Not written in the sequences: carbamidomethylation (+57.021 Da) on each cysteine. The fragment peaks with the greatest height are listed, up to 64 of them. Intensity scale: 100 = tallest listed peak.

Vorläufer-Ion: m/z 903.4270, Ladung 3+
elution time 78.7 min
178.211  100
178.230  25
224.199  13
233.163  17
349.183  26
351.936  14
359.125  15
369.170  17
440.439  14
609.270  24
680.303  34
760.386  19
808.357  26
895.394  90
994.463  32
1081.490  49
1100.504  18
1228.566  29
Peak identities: y3 at 349.183 | b4 at 369.170 | y5 at 609.270 | y6 at 680.303 | y7 at 808.357 | y8 at 895.394 | y9 at 994.463 | y10 at 1081.490 | y11 at 1228.566
Assignment: [Gln->pyro-Glu]-QVASLK[GG]AANAAENDFSVSQAEMSSR
Assignment confidence: 0.90
PTMs: cyclisation to pyroglutamate on the N-terminus and a diglycine remnant of ubiquitin on K6
Theoretical neutral mass: 2707.2508 Da
Intensity explained: 58%
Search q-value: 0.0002
Taxon: Homo sapiens
Observed mass: 2707.259 Da
Order taken from the database: Q1-S4, L5-D14, E21-M22, S23-R25

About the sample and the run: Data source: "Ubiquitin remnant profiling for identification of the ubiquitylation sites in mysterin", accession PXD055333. Sample source (organism): Homo sapiens. Sample conditions: strain: HEK293T; material: cells; extract: K-ε-GG ubiquitin remnant peptide enrichment. Enzyme: trypsin. Peptides were fragmented with HCD and the spectra were recorded on Orbitrap Fusion Lumos.